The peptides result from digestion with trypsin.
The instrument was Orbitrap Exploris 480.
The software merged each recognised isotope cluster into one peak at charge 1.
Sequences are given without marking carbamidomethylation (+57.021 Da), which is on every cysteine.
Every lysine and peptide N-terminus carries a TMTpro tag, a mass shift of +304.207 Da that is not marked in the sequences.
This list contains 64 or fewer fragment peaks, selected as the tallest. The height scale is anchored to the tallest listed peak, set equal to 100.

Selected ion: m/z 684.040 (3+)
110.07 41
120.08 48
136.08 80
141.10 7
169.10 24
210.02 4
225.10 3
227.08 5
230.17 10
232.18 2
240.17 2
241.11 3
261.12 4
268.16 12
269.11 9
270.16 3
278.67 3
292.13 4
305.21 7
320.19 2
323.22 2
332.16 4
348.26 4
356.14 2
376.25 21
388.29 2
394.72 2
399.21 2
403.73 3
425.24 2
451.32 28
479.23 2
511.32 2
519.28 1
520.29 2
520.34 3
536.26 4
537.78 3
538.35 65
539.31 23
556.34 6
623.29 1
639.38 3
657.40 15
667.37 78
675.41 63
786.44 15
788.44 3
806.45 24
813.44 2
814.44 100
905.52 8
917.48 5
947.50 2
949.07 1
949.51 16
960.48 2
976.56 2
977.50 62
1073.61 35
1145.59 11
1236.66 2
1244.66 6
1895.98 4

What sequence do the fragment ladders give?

Neutral precursor mass: 2049.098 Da, from m/z 684.040 at charge 3+.

y series, read from the C-terminus, starting from water plus a proton (19.018):
y1 451.32: +432.30 = K(+304.21)
y2 538.35: +87.03 = S
y3 675.41: +137.06 = H
y4 806.45: +131.04 = M
y5 905.52: +99.07 = V
y6 976.56: +71.04 = A
y7 1073.61: +97.05 = P
y8 1236.66: +163.05 = Y
Subtracting the last y ion from MH+: 813.45 = a gap, not read here

The b ladder begins at 1.007 (a proton) and is read from the N-terminus:
b1 376.25: +375.24 = A with the terminal +304.21
b2 539.31: +163.06 = Y
b3 667.37: +128.06 = Q
b4 814.44: +147.07 = F
b5 977.50: +163.06 = Y
b7 1145.59: +168.09 = a gap, perhaps A + P
b8 1244.66: +99.07 = V

AYQFYPAVMHSK is the matched peptide, and its calculated mass is 2049.100 Da.

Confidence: firm
Fragment assignments:
  451.32 y1
  538.35 y2
  675.41 y3
  806.45 y4
  403.73 y4²⁺
  905.52 y5
  976.56 y6
  1073.61 y7
  1236.66 y8
  376.25 b1
  539.31 b2
  667.37 b3
  814.44 b4
  977.50 b5
  1145.59 b7
  1244.66 b8
  520.34 y2-H2O
  657.40 y3-H2O
  788.44 y4-H2O
  394.72 y4-H2O²⁺
  960.48 b5-NH3
  348.26 a1
  511.32 a2
  639.38 a3
  786.44 a4
  949.51 a5
  141.10 internal PA-CO
  169.10 internal PA
  225.10 internal HS
  241.11 internal MH-CO
  261.12 internal YP
  268.16 internal PAV
  269.11 internal MH
  292.13 internal YQ
  332.16 internal YPA
  356.14 internal MHS
  399.21 internal PAVM
  479.23 internal FYPA
  536.26 internal PAVMH
  623.29 internal PAVMHS
  110.07 imm H
  120.08 imm F
  136.08 imm Y
  305.21 cleaved tag